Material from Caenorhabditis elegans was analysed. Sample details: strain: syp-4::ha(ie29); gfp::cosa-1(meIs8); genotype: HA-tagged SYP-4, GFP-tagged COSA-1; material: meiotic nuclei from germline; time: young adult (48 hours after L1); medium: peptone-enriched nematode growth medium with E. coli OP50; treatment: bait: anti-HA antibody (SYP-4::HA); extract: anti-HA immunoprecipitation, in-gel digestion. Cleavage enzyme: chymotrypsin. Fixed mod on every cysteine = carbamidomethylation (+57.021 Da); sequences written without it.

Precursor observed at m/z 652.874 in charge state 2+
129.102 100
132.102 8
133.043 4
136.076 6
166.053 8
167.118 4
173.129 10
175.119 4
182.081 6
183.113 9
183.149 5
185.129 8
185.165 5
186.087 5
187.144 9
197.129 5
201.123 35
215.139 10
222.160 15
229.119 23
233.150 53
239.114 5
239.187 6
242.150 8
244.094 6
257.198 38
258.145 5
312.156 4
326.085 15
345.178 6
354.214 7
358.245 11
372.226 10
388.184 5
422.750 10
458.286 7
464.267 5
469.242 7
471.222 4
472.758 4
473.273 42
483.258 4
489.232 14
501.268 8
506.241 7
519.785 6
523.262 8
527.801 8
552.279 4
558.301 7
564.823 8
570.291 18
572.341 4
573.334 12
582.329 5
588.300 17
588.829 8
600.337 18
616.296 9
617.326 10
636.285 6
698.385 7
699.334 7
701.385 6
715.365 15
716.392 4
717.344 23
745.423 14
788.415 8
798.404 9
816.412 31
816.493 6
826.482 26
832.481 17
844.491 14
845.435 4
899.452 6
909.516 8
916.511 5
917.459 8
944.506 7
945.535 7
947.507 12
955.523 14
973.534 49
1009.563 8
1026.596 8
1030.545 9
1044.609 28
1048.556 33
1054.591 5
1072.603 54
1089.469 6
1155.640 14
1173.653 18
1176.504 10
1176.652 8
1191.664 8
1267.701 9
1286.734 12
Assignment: KKTN[Deamidated]GSKVEVTL, very high
Cleavages seen: 10 of 11 | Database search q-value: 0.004 | Source protein: Probable aconitate hydratase, mitochondrial (aco-2, P34455) | Location: 737-748 | Organism: Caenorhabditis elegans | Observed mass: 1303.733 Da | Residues the ladder does not order: G5-S6
What each peak is: {"b10+": 1072.603, "y2+": 233.150, "b9+": 973.534, "b4+": 473.273, "b2+": 257.198, "y10+": 1048.556, "a10+": 1044.609, "b8-H2O+": 826.482, "b11+": 1173.653, "y8+": 832.481, "b11-H2O+": 1155.640, "b9-H2O+": 955.523, "b8+": 844.491, "b7+": 745.423, "y9+": 947.507, "b3+": 358.245, "y2-H2O+": 215.139, "internal GSKV": 372.226, "b6+": 617.326, "b8++": 422.750, "y10-H2O+": 1030.545, "y11+": 1176.652, "y11++": 588.829, "y1+": 132.102, "b10-H2O++": 527.801, "a9+": 945.535, "internal KTN[Deamidated]": 345.178, "a8+": 816.493, "b2-H2O+": 239.187, "internal N[Deamidated]GSK": 388.184, "b10-H2O+": 1054.591}